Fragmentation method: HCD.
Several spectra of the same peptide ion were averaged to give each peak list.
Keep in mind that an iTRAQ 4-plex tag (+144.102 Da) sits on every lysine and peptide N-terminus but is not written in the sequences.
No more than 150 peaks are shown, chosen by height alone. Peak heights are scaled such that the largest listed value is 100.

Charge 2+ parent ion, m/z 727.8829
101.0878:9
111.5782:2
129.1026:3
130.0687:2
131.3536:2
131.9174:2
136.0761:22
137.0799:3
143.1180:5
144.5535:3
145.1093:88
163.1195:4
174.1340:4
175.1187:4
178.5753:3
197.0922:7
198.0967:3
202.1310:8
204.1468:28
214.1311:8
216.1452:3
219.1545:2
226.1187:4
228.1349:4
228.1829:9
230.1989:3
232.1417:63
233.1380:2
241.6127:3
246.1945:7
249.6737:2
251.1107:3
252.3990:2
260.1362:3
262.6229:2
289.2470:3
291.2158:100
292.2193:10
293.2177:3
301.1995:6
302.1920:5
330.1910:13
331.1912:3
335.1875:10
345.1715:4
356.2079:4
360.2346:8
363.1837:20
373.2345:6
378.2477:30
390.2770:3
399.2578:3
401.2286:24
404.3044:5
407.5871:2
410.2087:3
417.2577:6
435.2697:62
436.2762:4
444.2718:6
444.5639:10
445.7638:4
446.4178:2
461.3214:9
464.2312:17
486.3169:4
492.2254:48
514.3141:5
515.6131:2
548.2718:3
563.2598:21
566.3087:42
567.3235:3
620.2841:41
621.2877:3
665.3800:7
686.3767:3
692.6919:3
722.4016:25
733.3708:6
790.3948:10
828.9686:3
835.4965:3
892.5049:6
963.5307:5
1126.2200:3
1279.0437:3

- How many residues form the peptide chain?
  12 residues in total.

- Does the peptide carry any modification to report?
  No, there is none to report.

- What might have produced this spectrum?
  SMEAGIGVMGSK
Match confidence: 0.99

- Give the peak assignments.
  291.22: y1, 145.11: cleaved tag, 232.14: b1, 435.27: y3, 492.23: b3, 566.31: y4, 620.28: b5, 378.25: y2, 204.15: a1, 722.40: y6, 401.23: IGVM internal, 563.26: b4, 363.18: b2, 464.23: a3, 335.19: a2, 790.39: b7, 292.22: y1 M+1, 360.23: y2-H2O, 665.38: y5, 733.37: b6, 892.50: y8, 417.26: y3-H2O, 436.28: y3 M+1, 228.13: GIG internal, 345.17: b2-H2O, 293.22: y1 M+2, 621.29: b5 M+1

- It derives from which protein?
  Large ribosomal subunit protein uL3c (RPL3A, Q9SKX4), residues 51 to 62.